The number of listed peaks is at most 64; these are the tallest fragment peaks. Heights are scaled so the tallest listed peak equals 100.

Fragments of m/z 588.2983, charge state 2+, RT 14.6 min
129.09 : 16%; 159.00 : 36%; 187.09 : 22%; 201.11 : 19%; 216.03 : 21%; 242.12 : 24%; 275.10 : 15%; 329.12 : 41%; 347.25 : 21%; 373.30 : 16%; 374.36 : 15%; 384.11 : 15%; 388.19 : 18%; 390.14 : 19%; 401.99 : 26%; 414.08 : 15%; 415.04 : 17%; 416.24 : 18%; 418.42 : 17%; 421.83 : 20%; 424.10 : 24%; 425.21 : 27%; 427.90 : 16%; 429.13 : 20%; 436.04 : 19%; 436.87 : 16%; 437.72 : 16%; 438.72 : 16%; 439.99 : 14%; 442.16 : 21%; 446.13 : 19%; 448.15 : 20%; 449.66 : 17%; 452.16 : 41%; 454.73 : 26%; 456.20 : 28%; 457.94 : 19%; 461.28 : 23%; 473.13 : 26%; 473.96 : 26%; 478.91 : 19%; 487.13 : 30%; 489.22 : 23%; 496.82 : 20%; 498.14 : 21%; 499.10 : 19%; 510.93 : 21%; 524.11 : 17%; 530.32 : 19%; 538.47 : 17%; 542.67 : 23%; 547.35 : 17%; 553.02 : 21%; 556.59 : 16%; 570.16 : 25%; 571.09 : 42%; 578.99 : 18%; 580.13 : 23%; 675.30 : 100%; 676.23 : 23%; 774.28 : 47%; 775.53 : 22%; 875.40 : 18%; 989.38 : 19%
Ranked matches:
#1 VSNTVSPTQDK: 0.98
Modified residues: none
Formula: C48H82N14O20
Calculated monoisotopic mass: 1174.5830 Da
Precursor error: -0.8 ppm
Intensity explained: 29%
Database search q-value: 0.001
Protein match: NAD-dependent histone deacetylase SIR2 (SIR2, P06700)
Taxon: Saccharomyces cerevisiae
Observed mass: 1174.582 Da
Order taken from the database: V1-S2, S6-T8, Q9-K11
Fragment assignments:
129.09 : 16% y1-H2O; 159.00 : 36% a2; 187.09 : 22% b2; 201.11 : 19% none; 216.03 : 21% none; 242.12 : 24% none; 275.10 : 15% none; 329.12 : 41% y6-H2O²⁺; 347.25 : 21% none; 373.30 : 16% none; 374.36 : 15% none; 384.11 : 15% b4-H2O; 388.19 : 18% none; 390.14 : 19% y3; 401.99 : 26% b4; 414.08 : 15% none; 415.04 : 17% none; 416.24 : 18% none; 418.42 : 17% none; 421.83 : 20% none; 424.10 : 24% none; 425.21 : 27% none; 427.90 : 16% none; 429.13 : 20% none; 436.04 : 19% none; 436.87 : 16% none; 437.72 : 16% none; 438.72 : 16% none; 439.99 : 14% none; 442.16 : 21% none; 446.13 : 19% none; 448.15 : 20% none; 449.66 : 17% none; 452.16 : 41% none; 454.73 : 26% none; 456.20 : 28% none; 457.94 : 19% none; 461.28 : 23% none; 473.13 : 26% y4-H2O or a5; 473.96 : 26% none; 478.91 : 19% none; 487.13 : 30% none; 489.22 : 23% none; 496.82 : 20% none; 498.14 : 21% none; 499.10 : 19% none; 510.93 : 21% none; 524.11 : 17% none; 530.32 : 19% none; 538.47 : 17% none; 542.67 : 23% none; 547.35 : 17% none; 553.02 : 21% none; 556.59 : 16% none; 570.16 : 25% b6-H2O or y5-H2O; 571.09 : 42% none; 578.99 : 18% none; 580.13 : 23% none; 675.30 : 100% y6; 676.23 : 23% y6+i; 774.28 : 47% y7; 775.53 : 22% none; 875.40 : 18% y8; 989.38 : 19% y9

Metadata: The sample originates from Saccharomyces cerevisiae. Experimental condition: material: chromatin fraction. Proteins were subjected to digestion with trypsin. The measurements used Orbitrap Fusion as the mass spectrometer and HCD for fragmentation. Fragment masses are of low resolution, good to about 0.5 m/z.